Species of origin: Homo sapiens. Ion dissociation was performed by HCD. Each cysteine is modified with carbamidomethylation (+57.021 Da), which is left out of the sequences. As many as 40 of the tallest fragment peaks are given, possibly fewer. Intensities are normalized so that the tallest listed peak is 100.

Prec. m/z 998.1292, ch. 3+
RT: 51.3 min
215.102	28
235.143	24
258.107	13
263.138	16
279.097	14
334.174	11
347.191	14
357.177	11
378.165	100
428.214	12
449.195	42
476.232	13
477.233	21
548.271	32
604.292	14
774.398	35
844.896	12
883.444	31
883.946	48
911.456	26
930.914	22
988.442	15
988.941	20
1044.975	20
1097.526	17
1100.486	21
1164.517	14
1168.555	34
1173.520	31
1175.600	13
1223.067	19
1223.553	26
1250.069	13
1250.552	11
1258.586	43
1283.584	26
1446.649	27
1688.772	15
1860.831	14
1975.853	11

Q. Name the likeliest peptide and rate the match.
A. VDYVAVEQLDGDNKYDAGEHGLQEAEK [very strong, 99%]

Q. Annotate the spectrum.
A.
215.102,b2
235.143,internal YV-CO
258.107,internal EQ
263.138,internal YV
279.097,internal DY
334.174,internal YVA
347.191,y3
357.177,internal VEQ
378.165,b3
428.214,internal AVEQ
476.232,y4
477.233,b4
548.271,b5
604.292,y5
774.398,y7
844.896,y15 2+
911.456,y8
930.914,y17 2+
988.442,y18 2+
988.941,y18 2+ isotope
1044.975,y19 2+
1097.526,y10
1100.486,y20-NH3 2+
1164.517,y21-H2O 2+
1168.555,y11
1173.520,y21 2+
1223.067,y22 2+
1250.069,b23-H2O 2+
1250.552,b23-NH3 2+
1258.586,y23 2+
1283.584,y12
1446.649,y13
1688.772,y15
1860.831,y17
1975.853,y18

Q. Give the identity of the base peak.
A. At m/z 378.165: b3, corresponding to the first 3 residues (VDY), charge 1+.

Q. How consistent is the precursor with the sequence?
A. Calculated m/z: 998.1317; error: -2.5 ppm.

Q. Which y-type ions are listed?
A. y3, y4, y5, y7, y8, y10, y11, y12, y13, y15, y17, y18, y19, y21, y22 and y23.

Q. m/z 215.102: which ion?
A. m/z 215.102 is labelled b2, which refers to the first 2 residues (VD), charge 1+.